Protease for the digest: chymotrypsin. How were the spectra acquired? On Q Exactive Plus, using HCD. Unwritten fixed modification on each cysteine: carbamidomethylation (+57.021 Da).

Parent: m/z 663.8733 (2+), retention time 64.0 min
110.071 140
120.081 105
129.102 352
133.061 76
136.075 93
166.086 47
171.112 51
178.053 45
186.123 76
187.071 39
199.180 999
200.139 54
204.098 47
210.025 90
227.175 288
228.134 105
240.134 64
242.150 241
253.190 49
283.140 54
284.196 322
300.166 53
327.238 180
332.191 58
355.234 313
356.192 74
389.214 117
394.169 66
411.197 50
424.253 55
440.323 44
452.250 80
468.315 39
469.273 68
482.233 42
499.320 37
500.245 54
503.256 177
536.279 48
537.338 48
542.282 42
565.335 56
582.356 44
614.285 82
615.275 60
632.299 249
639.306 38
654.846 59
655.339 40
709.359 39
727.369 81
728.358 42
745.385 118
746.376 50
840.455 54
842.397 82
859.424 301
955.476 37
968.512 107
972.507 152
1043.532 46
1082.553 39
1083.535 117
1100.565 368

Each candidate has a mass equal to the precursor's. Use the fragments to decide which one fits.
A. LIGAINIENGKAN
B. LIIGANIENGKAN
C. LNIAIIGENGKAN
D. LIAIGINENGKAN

(A)
Matched b and y ions per candidate: 15 for A, 12 for B, 7 for C and 10 for D.

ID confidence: 99%
Fragment matches:
y1: 133.06
internal IG: 171.11
internal GK: 186.12
y2-NH3: 187.07
a2: 199.18
internal KA: 200.14
y2: 204.10
b2: 227.18
internal IN: 228.13
internal IGA: 242.15
b3: 284.20
internal NGK: 300.17
a4: 327.24
y3: 332.19
b4: 355.23
internal GAIN: 356.19
y4: 389.21
a5: 440.32
b5: 468.32
y5: 503.26
b6-NH3: 565.34
b6: 582.36
y6-H2O: 614.29
y6-NH3: 615.28
y6: 632.30
y7-H2O: 727.37
y7-NH3: 728.36
y7: 745.39
y8-NH3: 842.40
y8: 859.42
y9-NH3: 955.48
y9: 972.51
y11-H2O: 1082.55
y11-NH3: 1083.54
y11: 1100.57